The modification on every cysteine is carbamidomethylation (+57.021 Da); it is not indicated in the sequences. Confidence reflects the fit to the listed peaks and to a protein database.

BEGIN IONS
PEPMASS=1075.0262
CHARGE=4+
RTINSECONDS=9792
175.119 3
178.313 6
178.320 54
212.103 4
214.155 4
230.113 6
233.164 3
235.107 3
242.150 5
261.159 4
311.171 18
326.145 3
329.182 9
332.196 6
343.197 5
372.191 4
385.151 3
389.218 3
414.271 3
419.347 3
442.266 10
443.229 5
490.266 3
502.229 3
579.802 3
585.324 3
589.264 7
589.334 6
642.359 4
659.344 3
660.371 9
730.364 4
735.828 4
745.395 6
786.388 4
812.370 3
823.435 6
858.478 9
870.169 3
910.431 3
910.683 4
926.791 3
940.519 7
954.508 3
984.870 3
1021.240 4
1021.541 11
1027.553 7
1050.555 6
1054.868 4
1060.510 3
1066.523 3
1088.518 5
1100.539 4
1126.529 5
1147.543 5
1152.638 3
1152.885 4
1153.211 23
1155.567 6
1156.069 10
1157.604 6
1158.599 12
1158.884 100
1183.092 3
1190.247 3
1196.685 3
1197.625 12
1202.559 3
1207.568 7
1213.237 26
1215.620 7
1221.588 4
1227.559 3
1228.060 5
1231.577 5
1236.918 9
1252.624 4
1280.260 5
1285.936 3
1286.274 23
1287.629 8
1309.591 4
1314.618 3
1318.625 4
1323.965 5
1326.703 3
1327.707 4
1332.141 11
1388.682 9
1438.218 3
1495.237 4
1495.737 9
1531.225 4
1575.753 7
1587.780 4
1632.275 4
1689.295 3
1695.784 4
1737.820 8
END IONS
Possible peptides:
#1 VTQLFAYPNNCNVICFRPWSLEQTAEHYLNQSLQR | confident, 99%
Mods: only the fixed ones | Precursor error: +2.9 ppm | Backbone bonds with an ion: 19 of 34 | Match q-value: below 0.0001 | Neutral mass: 4296.076 Da
Identified fragments: y1+ 175.119, internal PN 212.103, internal QL-CO 214.155, internal TQ 230.113, internal LF-CO 233.164, internal AY 235.107, internal QL 242.150, internal LF 261.159, b3-H2O+ 311.171, internal PNN 326.145, b3+ 329.182, internal LFA 332.196, internal TQL 343.197, internal QLF 389.218, a4+ 414.271, b4+ 442.266, internal TQLF 490.266, y9++ 579.802, b5+ 589.334, b6-H2O+ 642.359, b6+ 660.371, y12++ 730.364, y6+ 745.395, b7+ 823.435, y7+ 858.478, y8+ 1021.541, y26+++ 1088.518, y18++ 1100.539, y27+++ 1126.529, y9+ 1158.599, y28+++ 1158.884, y29+++ 1213.237, y30+++ 1236.918, y31+++ 1285.936, y21++ 1332.141, y22++ 1388.682, y23++ 1438.218, y24++ 1495.237, y24++ isotope 1495.737, y13+ 1587.780, y26++ 1632.275, y27++ 1689.295, y28++ 1737.820

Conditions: Conditions of this sample: organism: Homo sapiens; method: Orbitrap Fusion Lumos, trypsin digest, EThcD. Proteolysis was carried out with trypsin. The method of fragmentation was HCD.